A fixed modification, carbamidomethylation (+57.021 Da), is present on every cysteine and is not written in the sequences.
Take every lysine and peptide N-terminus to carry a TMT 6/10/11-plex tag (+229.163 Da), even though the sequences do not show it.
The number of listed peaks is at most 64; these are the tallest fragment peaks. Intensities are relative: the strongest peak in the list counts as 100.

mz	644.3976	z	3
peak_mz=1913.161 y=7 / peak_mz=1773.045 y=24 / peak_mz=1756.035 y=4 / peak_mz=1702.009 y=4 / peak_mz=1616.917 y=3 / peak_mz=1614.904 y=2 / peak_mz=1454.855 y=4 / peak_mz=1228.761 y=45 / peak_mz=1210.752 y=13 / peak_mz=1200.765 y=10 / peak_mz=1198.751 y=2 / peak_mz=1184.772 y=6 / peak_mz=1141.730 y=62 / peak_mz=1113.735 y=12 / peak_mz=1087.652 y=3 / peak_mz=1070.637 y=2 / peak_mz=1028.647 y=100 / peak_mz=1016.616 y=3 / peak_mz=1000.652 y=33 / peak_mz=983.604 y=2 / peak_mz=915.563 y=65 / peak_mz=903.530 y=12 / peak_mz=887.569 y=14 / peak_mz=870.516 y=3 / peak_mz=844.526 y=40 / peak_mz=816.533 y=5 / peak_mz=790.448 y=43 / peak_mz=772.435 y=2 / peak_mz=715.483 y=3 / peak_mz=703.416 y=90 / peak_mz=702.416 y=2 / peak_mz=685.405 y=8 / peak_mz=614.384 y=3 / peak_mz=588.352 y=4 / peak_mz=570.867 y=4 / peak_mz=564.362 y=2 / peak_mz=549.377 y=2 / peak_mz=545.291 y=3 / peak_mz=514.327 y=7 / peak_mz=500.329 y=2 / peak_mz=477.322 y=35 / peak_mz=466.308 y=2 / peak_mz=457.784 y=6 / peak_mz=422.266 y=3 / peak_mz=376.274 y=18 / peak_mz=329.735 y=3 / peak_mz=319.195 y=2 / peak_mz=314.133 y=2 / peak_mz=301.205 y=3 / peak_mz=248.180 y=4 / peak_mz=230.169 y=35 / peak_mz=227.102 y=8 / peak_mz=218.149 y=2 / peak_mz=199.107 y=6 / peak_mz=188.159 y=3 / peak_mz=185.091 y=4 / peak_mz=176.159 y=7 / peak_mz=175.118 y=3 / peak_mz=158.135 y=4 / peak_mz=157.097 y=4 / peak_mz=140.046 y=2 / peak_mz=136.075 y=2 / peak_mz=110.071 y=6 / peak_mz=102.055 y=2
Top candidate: AKGEALLSPETK, 0.99
Formula: C78[13C]12H154N17[15N]3O25 | Calculated monoisotopic mass: 1930.1708 Da | Share of listed intensity explained: 84% | Bond coverage: 10 of 11 | Observed mass: 1930.171 Da
Labelled peaks: E immonium = 102.055, internal SP-CO = 157.097, internal SP = 185.091, internal PE-CO = 199.107, internal PE = 227.102, intact tag = 230.169, b1 = 301.205, internal SPE = 314.133, b2++ = 329.735, y1 = 376.274, y2 = 477.322, y3-H2O = 588.352, y4-H2O = 685.405, y4 = 703.416, b3 = 715.483, y5-H2O = 772.435, y5 = 790.448, a4 = 816.533, b4 = 844.526, a5 = 887.569, y6 = 903.530, b5 = 915.563, a6 = 1000.652, y7 = 1016.616, b6 = 1028.647, y8 = 1087.652, a7 = 1113.735, b7 = 1141.730, a8 = 1200.765, b8-H2O = 1210.752, b8 = 1228.761, b10 = 1454.855

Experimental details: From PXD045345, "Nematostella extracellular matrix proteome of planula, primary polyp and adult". Source organism: Nematostella vectensis. Experimental condition: material: decellularized mesoglea (extracellular matrix). The proteins had been digested by trypsin. Mass spectrometer: Q Exactive.